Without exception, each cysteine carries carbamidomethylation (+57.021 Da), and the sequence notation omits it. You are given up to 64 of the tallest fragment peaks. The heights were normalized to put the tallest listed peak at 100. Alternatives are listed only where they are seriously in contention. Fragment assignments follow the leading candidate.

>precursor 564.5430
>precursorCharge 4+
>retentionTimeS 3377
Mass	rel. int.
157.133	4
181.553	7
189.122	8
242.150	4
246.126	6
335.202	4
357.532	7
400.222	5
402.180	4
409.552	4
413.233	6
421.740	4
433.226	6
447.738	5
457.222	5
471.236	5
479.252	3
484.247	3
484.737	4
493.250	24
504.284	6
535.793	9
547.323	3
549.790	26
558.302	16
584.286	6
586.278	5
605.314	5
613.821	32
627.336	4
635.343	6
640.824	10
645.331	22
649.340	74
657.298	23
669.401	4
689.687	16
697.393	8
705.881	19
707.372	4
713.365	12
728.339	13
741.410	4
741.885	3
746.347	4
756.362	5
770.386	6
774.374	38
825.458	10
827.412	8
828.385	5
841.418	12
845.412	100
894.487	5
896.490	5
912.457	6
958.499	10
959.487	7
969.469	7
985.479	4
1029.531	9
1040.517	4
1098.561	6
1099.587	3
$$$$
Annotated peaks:
ion	m/z
y(2)	189.12
y(6)	645.33
y(7)	774.37
y(8)	845.41
y(9)	958.50
y(10)	1029.53
b(6)	697.39
b(7)	825.46
b(7)++	413.23
b(8)	985.48
b(8)++	493.25
b(9)	1098.56
b(9)++	549.79
b(10)++	613.82
b(10)+++	409.55
b(11)++	649.34
b(11)+++	433.23
b(12)++	705.88
b(13)++	741.41
b(18)+++	689.69
b(19)+++	713.37
y(7)-H2O	756.36
y(8)-H2O	827.41
y(8)-NH3	828.39
y(9)-NH3++	471.24
y(12)-NH3++	627.34
b(8)-H2O++	484.25
b(8)-NH3++	484.74
b(10)-NH3++	605.31
b(11)-NH3++	640.82
a(6)	669.40
internal IQ	242.15
internal IQC	402.18
Assignment: KRDSPIQCIQAIAENRADAV (99%)
Mods: only the fixed ones; Molecular formula: C93H159N31O32S; Mass error: -2.6 ppm; Share of listed intensity explained: 71%; Backbone bonds with an ion: 11 of 19; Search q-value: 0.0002; Organism: Homo sapiens; Observed mass: 2254.143 Da; Order not fixed by the main ion series: K1-I6, N15-D18

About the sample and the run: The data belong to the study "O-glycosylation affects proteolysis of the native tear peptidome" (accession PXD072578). The sample derives from Homo sapiens. Measurement was carried out with no protease digestion. Fragmentation by HCD; spectra measured on Orbitrap Eclipse.